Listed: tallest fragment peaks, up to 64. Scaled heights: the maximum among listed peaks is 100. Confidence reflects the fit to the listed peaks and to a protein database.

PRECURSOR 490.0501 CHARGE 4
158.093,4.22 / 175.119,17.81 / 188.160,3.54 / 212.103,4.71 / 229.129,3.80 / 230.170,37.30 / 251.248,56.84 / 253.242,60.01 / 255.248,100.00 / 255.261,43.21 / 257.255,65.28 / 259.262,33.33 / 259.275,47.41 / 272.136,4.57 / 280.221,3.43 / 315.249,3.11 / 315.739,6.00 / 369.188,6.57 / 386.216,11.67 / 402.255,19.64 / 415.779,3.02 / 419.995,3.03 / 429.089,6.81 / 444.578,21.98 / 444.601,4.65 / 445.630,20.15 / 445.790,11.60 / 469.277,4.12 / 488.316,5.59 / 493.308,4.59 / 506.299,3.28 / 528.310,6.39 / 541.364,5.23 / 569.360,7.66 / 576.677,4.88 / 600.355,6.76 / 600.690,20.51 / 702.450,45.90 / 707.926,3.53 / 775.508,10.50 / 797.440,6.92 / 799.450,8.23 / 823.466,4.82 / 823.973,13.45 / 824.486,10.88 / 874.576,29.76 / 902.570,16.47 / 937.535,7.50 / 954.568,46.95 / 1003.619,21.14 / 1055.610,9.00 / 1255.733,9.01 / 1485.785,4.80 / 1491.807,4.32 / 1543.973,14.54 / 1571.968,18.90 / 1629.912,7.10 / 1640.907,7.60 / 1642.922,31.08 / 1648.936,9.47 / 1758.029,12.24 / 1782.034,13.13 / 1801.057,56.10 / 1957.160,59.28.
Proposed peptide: (tmt)-K(tmt)N(deam)TVTPGGK(tmt)PNR
How sure: 99%
PTMs: a TMT 6/10/11-plex tag on the N-terminus, a TMT 6/10/11-plex tag on K1, deamidation on N2 and a TMT 6/10/11-plex tag on K9
Formula: C77[13C]12H152N21[15N]3O24
Monoisotopic mass: 1956.1725 Da
Intensity explained: 31%
Organism: Cyprinodon variegatus
Annotated peaks: [(175.119, "y1"), (386.216, "y3"), (954.568, "y7"), (1055.610, "y8"), (528.310, "y8^2+"), (1255.733, "y10"), (702.450, "b2"), (402.255, "b3^2+"), (902.570, "b4"), (1003.619, "b5"), (1571.968, "b9"), (158.093, "y1-NH3"), (272.136, "y2-NH3"), (369.188, "y3-NH3"), (937.535, "y7-NH3"), (469.277, "y7-NH3^2+"), (493.308, "b5-H2O^2+"), (775.508, "a3"), (874.576, "a4"), (1543.973, "a9"), (212.103, "internal PGG"), (569.360, "internal K(tmt)PN"), (230.170, "whole tag")]

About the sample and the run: Derived from Cyprinodon variegatus. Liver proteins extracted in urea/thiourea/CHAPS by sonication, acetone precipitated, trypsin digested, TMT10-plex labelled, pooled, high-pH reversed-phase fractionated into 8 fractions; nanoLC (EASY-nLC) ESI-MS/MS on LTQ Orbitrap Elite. Enzyme used for proteolysis: trypsin. The instrument used was LTQ Orbitrap Elite.